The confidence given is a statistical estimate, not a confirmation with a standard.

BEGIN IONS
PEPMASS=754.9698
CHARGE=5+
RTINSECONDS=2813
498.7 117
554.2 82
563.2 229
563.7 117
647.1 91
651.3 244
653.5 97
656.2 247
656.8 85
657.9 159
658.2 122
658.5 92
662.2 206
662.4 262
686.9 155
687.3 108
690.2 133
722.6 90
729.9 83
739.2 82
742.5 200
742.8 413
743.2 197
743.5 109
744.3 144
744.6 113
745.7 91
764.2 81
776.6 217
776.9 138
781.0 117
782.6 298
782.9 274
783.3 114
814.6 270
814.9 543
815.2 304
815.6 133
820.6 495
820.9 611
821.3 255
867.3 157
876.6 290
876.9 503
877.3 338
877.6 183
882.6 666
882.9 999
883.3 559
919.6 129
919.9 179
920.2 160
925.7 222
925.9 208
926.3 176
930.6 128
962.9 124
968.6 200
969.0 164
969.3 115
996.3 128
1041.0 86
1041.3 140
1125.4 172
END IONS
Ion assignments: none made
Suggested sequence: no confident match
Measured neutral mass: 3769.813 Da

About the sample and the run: This sample is of Homo sapiens origin. The protease here was trypsin. Instrument: LTQ Orbitrap Velos, CID. Low-resolution MS/MS; allow 0.5 m/z on fragment masses.